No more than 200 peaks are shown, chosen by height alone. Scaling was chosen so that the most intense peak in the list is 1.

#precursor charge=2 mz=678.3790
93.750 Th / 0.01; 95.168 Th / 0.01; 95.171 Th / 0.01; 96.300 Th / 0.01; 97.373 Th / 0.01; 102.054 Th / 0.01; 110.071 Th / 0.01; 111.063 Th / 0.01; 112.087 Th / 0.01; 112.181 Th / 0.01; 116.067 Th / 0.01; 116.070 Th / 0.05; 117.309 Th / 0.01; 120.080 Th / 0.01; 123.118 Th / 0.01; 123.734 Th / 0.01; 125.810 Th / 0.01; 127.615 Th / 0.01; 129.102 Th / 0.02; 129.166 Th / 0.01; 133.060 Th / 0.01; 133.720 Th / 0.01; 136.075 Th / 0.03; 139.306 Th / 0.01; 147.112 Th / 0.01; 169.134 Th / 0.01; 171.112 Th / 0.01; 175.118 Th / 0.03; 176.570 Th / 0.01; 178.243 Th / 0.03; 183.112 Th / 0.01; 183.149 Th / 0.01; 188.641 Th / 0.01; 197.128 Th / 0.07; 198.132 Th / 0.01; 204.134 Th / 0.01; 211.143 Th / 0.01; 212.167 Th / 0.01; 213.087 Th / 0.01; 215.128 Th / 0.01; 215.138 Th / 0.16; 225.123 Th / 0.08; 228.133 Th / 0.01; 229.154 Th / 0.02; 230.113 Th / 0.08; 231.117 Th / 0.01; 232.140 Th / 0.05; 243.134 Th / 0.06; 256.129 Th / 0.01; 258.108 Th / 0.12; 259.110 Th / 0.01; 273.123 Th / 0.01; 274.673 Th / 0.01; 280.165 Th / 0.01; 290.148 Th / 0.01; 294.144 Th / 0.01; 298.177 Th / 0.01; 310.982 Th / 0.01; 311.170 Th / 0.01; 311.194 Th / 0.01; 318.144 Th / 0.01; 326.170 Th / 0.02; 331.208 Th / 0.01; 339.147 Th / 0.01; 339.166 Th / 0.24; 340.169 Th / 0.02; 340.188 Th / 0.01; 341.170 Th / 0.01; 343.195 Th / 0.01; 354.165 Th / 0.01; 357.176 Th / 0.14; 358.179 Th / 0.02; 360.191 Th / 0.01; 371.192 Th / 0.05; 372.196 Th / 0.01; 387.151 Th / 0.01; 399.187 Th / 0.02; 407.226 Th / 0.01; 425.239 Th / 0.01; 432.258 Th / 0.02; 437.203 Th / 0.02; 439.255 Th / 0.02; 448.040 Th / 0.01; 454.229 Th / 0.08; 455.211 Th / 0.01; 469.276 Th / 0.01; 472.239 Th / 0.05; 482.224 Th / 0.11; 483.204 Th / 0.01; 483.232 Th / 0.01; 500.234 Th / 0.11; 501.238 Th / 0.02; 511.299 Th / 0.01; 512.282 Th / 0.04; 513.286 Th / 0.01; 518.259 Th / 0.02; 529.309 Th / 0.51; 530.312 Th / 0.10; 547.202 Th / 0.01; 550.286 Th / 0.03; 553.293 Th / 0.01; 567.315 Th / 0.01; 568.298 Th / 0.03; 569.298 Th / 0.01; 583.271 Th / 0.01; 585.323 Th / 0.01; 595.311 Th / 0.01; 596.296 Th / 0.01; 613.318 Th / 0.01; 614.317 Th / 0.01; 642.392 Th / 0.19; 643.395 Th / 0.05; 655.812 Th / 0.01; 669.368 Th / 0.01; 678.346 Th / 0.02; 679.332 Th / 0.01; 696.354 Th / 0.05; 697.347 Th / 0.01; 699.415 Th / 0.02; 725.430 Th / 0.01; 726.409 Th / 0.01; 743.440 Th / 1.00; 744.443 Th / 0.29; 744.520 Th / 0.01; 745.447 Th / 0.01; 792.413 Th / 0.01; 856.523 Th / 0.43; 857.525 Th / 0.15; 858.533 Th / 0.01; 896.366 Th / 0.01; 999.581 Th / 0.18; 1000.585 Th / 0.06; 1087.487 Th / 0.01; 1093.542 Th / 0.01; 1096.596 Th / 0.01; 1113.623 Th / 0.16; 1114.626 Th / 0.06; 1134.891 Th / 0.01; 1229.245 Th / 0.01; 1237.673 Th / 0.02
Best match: ELNE(+14.02)ITLPTVGR - 90%
Modifications: methylation on E4
Formula: C59H102N16O20
Theoretical neutral mass: 1354.7456 Da
Precursor mass error: -1.6 ppm
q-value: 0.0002
Residues the ladder does not order: E1-L2
What each peak is: 102.054 a1+, 112.087 R-NH3 immonium, 175.118 y1+, 183.149 int(LP-CO), 211.143 int(LP), 215.138 a2+, 225.123 b2-H2O+, 228.133 int(LN), 230.113 int(NE(+14.02)-CO), 231.117 int(NE(+14.02)-CO) 13C, 232.140 y2+, 243.134 b2+, 258.108 int(NE(+14.02)), 259.110 int(NE(+14.02)) 13C, 280.165 int(PTV-H2O), 298.177 int(PTV), 331.208 y3+, 339.166 b3-H2O+, 340.169 b3-H2O+ 13C, 341.170 b3-H2O+ 13C2, 357.176 b3+, 358.179 b3+ 13C, 371.192 int(LNE(+14.02)), 372.196 int(LNE(+14.02)) 13C, 432.258 y4+, 472.239 a4+, 482.224 b4-H2O+, 483.204 b4-NH3+, 483.232 b4-H2O+ 13C, 500.234 b4+, 501.238 b4+ 13C, 511.299 y5-H2O+, 512.282 y5-NH3+, 513.286 y5-NH3+ 13C, 529.309 y5+, 530.312 y5+ 13C, 585.323 a5+, 595.311 b5-H2O+, 596.296 b5-NH3+, 613.318 b5+, 614.317 b5+ 13C, 642.392 y6+, 643.395 y6+ 13C, 669.368 precursor-H2O++, 696.354 b6-H2O+, 725.430 y7-H2O+, 726.409 y7-NH3+, 743.440 y7+, 744.443 y7+ 13C, 745.447 y7+ 13C2, 856.523 y8+, 857.525 y8+ 13C, 858.533 y8+ 13C2, 999.581 y9+, 1000.585 y9+ 13C, 1096.596 y10-NH3+, 1113.623 y10+, 1114.626 y10+ 13C

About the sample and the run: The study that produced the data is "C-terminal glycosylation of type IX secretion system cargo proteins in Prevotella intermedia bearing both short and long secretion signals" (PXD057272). The origin of the sample is Prevotella intermedia ATCC 25611 = DSM 20706. The sample: strain: ATCC 25611; medium: brain-heart infusion and tryptic soy broth with hemin, vitamin K and cysteine; time: 24 h growth. Proteolytic enzyme: trypsin. MS2 spectra: HCD, acquired on Orbitrap Fusion Lumos.